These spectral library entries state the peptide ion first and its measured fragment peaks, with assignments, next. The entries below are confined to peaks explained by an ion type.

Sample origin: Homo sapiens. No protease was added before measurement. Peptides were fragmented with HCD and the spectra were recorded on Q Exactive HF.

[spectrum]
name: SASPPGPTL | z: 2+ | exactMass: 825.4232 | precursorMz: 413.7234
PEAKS
60.046[215] a1
70.066[834] imm P
74.061[131] imm T
86.098[999] imm L/I
131.083[727] a2
132.103[635] y1
155.083[78] internal PG
157.099[182] internal SP-CO
159.078[767] b2
167.083[78] internal SP-H2O
185.094[210] internal SP
215.141[75] y2-H2O
233.152[131] y2
246.111[140] b3
252.136[146] internal PPG
330.205[85] y3
339.169[84] internal SPPG
450.239[101] internal PPGPT
466.270[158] y5-H2O
479.229[75] b6-H2O
484.280[101] y5
497.239[85] b6
563.324[107] y6-H2O
581.333[151] y6
Match probability: 98%

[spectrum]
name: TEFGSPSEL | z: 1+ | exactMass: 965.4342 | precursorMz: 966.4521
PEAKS
70.066[181] imm P
74.061[34] a1
84.046[39] imm E-H2O
86.098[66] imm L/I
120.082[73] imm F
157.099[55] internal SP-CO
167.083[64] internal SP-H2O
185.094[223] internal SP
203.104[60] a2
205.099[42] internal FG
217.084[100] internal SE
231.100[191] b2
243.136[187] y2-H2O
261.147[91] y2
292.132[69] internal FGS
296.126[177] internal PSE-H2O
314.137[254] internal PSE
348.179[96] y3
401.170[46] internal SPSE
427.221[97] y4-H2O
445.233[999] y4
504.214[60] b5-H2O
514.256[39] y5-H2O
522.223[40] b5
532.265[77] y5
736.359[36] y7
Match probability: 99%

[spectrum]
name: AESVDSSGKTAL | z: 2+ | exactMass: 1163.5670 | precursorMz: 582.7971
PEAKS
84.046[78] imm E-H2O
84.082[999] imm K-NH3
86.098[215] imm L/I
102.056[195] imm E
132.103[207] y1
173.094[886] a2
201.089[858] b2
203.141[73] y2
270.111[459] b3-H2O
273.158[86] internal SGK
288.122[369] b3
302.137[161] internal SVD
369.180[143] b4-H2O
489.309[124] y5
576.343[143] y6
663.373[186] y7
778.401[370] y8
877.473[93] y9
964.502[164] y10
Match probability: 99%

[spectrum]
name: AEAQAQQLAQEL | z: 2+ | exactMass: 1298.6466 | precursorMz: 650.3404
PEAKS
101.072[465] imm Q
102.056[244] imm E
132.103[525] y1
173.094[197] a2
183.078[135] b2-H2O
201.089[544] b2
243.136[999] y2-H2O
261.147[159] y2
271.142[93] internal AQA
272.126[207] b3
311.138[154] internal EAQ-H2O
313.190[140] internal QLA
328.164[182] internal QAQ
329.148[221] internal EAQ
371.195[313] y3-H2O
382.176[107] b4-H2O
400.186[179] b4
441.249[141] internal AQQL
471.224[165] b5
599.285[126] b6
727.343[229] b7
840.428[143] b8
Match probability: 99%

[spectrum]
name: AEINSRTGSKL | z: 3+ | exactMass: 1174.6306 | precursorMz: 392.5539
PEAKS
84.046[62] imm E-H2O
84.082[167] imm K-NH3
86.098[999] imm L/I
102.056[342] imm E
132.103[118] y1
173.094[827] a2
201.089[400] b2
216.136[46] internal SK
228.136[58] internal IN
260.199[56] y2
374.722[43] y7++
422.739[68] y8-H2O++
423.231[78] y8-NH3++
431.744[338] y8++
479.281[50] y9-H2O++
479.775[57] y9-NH3++
488.287[300] y9++
543.803[76] y10-H2O++
552.808[48] y10++
748.437[85] y7
844.472[46] y8-H2O
845.458[40] y8-NH3
862.481[169] y8
Match probability: 99%